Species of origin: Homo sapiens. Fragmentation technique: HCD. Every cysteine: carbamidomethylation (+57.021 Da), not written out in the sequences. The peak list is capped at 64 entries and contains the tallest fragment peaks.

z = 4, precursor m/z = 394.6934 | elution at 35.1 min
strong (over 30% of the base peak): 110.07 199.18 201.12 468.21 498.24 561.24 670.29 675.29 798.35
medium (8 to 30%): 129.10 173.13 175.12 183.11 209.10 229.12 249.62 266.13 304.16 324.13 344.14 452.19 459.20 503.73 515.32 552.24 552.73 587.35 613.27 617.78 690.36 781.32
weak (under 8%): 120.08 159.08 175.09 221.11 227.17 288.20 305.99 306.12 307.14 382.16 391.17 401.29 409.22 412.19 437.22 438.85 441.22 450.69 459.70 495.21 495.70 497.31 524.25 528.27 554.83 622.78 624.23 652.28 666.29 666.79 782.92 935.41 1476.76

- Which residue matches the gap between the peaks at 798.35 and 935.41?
  The separation is 137.06, consistent with histidine (H) at residue mass 137.06.

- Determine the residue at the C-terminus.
  The residue is arginine (R).

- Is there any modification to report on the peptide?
  Yes, the peptide has deamidation on N10.

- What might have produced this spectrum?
  * IIDLDAHQGN(deam)GHER (prob. 99%)

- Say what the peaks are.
    110.07 imm(H)
  175.12 y1
  199.18 a2
  201.12 internal ID-CO
  209.10 internal AH
  221.11 y3²⁺
  227.17 b2
  229.12 internal ID
  249.62 y4²⁺
  266.13 internal HQ
  304.16 y2
  307.14 y5²⁺
  324.13 internal DAH
  344.14 internal DLD
  391.17 y7-NH3²⁺
  412.19 y11³⁺
  441.22 y3
  452.19 internal DAHQ
  459.20 y8-H2O²⁺
  459.70 y8-NH3²⁺
  468.21 y8²⁺
  495.21 y9-NH3²⁺
  498.24 y4
  503.73 y9²⁺
  552.24 y10-H2O²⁺
  552.73 y10-NH3²⁺
  561.24 y10²⁺
  613.27 y5
  617.78 y11²⁺
  652.28 y6-H2O
  666.29 y12-H2O²⁺
  666.79 y12-H2O²⁺+i
  670.29 y6
  675.29 y12²⁺
  781.32 y7-NH3
  798.35 y7
  935.41 y8

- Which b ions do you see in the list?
  b2.

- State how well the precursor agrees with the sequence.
  The calculated m/z is 394.6932, so the error is +0.5 ppm.

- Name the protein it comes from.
  Histone deacetylase 11 (HDAC11, Q96DB2), residues 177 to 190.

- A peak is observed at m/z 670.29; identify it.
  Ion: y6. m/z: 670.29. Corresponds to the last 6 residues (GNGHER), charge 1+.